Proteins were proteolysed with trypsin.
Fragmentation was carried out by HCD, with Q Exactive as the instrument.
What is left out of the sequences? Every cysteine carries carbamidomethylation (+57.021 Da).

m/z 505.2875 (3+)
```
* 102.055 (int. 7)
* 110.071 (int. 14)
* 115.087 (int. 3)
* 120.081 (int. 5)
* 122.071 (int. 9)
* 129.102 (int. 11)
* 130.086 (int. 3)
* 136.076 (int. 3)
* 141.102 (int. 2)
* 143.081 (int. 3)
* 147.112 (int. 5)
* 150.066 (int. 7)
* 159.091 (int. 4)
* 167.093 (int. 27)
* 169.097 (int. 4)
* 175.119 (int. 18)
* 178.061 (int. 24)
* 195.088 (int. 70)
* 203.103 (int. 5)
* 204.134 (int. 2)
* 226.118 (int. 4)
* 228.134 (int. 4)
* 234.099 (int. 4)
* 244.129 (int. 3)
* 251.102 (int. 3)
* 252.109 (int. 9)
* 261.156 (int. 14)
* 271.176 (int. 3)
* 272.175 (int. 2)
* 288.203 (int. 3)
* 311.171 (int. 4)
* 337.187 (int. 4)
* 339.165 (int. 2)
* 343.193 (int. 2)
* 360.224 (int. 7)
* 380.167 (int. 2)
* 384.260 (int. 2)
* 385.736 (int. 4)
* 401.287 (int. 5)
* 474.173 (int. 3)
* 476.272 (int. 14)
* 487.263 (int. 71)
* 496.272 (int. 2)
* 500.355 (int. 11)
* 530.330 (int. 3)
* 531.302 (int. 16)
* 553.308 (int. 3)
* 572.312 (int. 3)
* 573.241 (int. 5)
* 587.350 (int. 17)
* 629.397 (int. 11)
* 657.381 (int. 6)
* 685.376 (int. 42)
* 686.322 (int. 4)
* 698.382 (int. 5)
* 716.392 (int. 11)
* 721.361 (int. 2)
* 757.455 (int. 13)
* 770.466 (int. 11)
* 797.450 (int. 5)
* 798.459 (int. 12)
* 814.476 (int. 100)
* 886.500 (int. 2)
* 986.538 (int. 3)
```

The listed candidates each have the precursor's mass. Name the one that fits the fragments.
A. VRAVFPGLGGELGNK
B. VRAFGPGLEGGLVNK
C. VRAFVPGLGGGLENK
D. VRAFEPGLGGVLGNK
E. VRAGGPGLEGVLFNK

Answer: B
b and y ion matches: 2 for A, 11 for B, 2 for C, 6 for D and 2 for E.

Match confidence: almost certain, 99%
Assigned peaks: immonium E (102.055), b2-NH3++ (120.081), y1-H2O (129.102), y1-NH3 (130.086), y1 (147.112), int. GGL (228.134), y2-NH3 (244.129), y2 (261.156), b7++ (343.193), y3 (360.224), y5 (530.330), b5 (531.302), y6 (587.350), a7 (657.381), b7 (685.376), y7-H2O (698.382), y7 (716.392), a8 (770.466), b8 (798.459), y9 (886.500)